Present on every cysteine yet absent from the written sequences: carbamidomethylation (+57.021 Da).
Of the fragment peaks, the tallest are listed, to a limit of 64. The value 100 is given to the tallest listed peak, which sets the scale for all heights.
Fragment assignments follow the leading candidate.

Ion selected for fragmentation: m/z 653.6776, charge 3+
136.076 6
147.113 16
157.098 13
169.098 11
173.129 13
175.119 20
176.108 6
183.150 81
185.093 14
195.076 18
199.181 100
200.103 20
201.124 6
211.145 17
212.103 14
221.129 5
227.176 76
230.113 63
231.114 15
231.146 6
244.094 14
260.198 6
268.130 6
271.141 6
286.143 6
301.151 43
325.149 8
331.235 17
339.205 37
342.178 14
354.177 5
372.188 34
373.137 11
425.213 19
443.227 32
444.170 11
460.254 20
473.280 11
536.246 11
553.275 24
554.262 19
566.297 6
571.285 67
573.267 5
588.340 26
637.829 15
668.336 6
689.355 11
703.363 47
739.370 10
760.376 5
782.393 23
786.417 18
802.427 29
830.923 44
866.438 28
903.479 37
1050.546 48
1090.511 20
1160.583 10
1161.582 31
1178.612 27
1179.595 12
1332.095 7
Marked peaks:
| m/z | ion |
|---|---|
| 147.113 | y1 +K |
| 260.198 | y2 +L |
| 331.235 | y3 +A |
| 588.340 | y5 +QE |
| 703.363 | y6 +D |
| 802.427 | y7 +V |
| 903.479 | y8 +T |
| 1050.546 | y9 +F |
| 1178.612 | y10 +Q |
| 230.113 | b2 +TQ |
| 301.151 | b3 +A |
| 372.188 | b4 +A |
| 443.227 | b5 +A |
| 571.285 | b6 +Q |
| 668.336 | b7 +P |
| 1161.582 | y10-NH3 |
| 637.829 | y11-NH3 2+ |
| 212.103 | b2-H2O |
| 354.177 | b4-H2O |
| 425.213 | b5-H2O |
| 553.275 | b6-H2O |
| 554.262 | b6-NH3 |
| 173.129 | int. TV-CO |
| 183.150 | int. PI-CO |
| 200.103 | int. QA |
| 201.124 | int. TV |
| 211.145 | int. PI |
| 244.094 | int. DQ |
| 271.141 | int. QAA |
| 339.205 | int. QPI |
| 342.178 | int. QAAA |
| 373.137 | int. DQE |
| 444.170 | int. DQEA |
Sequence: TQAAAQPIQFTVDQEALK [99%]
Formula: C86H139N23O29
Precursor error: +0.0 ppm
Intensity explained: 61%
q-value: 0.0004
Protein: Ribonucleoside-diphosphate reductase (SMACR_07771, A0A8S8ZNK6)
Stretches of unproven order: T1-Q2, Q14-E15

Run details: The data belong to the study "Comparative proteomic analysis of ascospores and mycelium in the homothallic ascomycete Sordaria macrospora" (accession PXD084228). The analysed material came from Sordaria macrospora. Sample details: genotype: wild type; medium: SWG medium. Digestion was done with trypsin. The measurements used Q Exactive HF as the mass spectrometer and HCD for fragmentation.